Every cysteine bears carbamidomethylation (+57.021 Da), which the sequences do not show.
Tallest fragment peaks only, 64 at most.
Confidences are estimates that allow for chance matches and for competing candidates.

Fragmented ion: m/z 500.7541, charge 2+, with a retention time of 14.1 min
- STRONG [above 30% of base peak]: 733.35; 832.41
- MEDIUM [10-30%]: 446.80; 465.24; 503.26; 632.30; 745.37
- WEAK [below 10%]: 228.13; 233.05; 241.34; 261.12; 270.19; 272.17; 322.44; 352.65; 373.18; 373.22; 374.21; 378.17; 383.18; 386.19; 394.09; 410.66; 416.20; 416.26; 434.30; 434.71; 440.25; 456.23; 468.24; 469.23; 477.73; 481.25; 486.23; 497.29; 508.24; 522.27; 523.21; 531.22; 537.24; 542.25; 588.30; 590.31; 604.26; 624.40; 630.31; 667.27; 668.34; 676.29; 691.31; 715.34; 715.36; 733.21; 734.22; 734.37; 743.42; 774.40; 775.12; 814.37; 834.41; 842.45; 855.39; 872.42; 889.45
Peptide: APVTEEQAR (almost certain, 99%)
Molecular formula: C41H69N13O16
Calculated monoisotopic mass: 999.4985 Da
Matched intensity: 44%
Backbone bonds with an ion: 6 of 8
Protein's organism: Homo sapiens
Cleavage: one end was not made by the enzyme
Fragment ions:
y6: 733.35
y7: 832.41
y8(2+): 465.24
y5: 632.30
y4: 503.26
y8-H2O(2+): 456.23
y6-H2O: 715.34
y4-NH3: 486.23
y3: 374.21

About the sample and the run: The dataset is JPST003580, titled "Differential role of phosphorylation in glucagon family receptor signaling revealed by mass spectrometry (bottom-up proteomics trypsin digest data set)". The sample derives from Homo sapiens. Experimental condition: strain: FreeStyle 293-F; material: cells; treatment: GIP (1-42); dose: 1 µM; time: 10 min. The protease used was trypsin.